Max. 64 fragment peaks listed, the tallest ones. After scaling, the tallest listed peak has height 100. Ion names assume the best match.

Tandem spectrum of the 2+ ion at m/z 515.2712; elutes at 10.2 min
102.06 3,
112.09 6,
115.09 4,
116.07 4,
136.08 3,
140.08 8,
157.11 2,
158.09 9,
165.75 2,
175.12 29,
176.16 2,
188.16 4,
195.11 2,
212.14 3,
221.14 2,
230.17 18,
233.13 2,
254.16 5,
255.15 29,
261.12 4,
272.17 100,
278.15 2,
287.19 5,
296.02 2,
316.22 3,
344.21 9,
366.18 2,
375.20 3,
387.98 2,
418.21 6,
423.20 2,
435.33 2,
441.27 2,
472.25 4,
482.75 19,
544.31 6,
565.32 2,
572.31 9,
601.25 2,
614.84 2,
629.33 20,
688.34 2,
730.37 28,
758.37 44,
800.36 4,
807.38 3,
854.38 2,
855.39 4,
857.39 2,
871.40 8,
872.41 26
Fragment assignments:
ion	m/z
y1 +R	175.12
y2 +P	272.17
b1 +(tmt)-G	287.19
b2 +G	344.21
b3 +P	441.27
b4 +M	572.31
b5 +G	629.33
b6 +E	758.37
y1-H2O	157.11
y1-NH3	158.09
y2-H2O	254.16
y2-NH3	255.15
a2	316.22
a4	544.31
a6	730.37
immonium E	102.06
immonium R-NH3	112.09
cleaved tag	230.17
Rank 1: (tmt)-GGPMGEPR
Estimated probability: 0.99
PTMs: a TMT 6/10/11-plex tag on the N-terminus | Mass error: +0.2 ppm | Protein match: Cleavage stimulation factor subunit 2 (CSTF2, A0A8V0YX48) | Residues: 397-404 | Taxon: Gallus gallus | Neutral mass: 1028.528 Da

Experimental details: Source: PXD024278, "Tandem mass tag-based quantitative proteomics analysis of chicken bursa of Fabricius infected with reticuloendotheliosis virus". The sample is from Gallus gallus. Sample conditions: strain: specific-pathogen-free chicken; material: bursa of Fabricius; fraction: 8. Proteolytic enzyme: trypsin. Fragment spectra were generated by HCD and measured on Q Exactive Plus.